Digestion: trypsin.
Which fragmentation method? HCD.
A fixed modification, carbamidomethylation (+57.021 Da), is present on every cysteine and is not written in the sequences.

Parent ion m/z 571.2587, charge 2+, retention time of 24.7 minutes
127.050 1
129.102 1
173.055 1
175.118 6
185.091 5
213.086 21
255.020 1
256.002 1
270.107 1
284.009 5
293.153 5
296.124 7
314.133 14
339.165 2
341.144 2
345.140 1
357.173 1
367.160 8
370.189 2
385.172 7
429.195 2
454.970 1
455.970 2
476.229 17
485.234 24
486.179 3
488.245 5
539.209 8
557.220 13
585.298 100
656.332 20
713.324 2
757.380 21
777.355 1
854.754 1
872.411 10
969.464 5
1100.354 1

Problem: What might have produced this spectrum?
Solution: GDPDTAPPSER
Certainty: confident
Also possible: none close

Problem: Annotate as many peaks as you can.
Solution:
y5: 585.298
y9++: 485.234
y7: 757.380
int(DP): 213.086
y6: 656.332
y9-H2O++: 476.229
int(PDT): 314.133
b6: 557.220
y8: 872.411
b6-H2O: 539.209
int(PDT-H2O): 296.124
int(PDTA): 385.172
y1: 175.118
y4: 488.245
y5++: 293.153
y9: 969.464
int(PS): 185.091
b5: 486.179
y7-H2O++: 370.189
b3: 270.107
b2: 173.055

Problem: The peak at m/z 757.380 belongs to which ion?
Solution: m/z 757.380 = y7; the last 7 residues (TAPPSER), charge 1+.

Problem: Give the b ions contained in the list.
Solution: b2, b3, b5 and b6.

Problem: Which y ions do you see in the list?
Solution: y1, y4, y5, y6, y7, y8 and y9.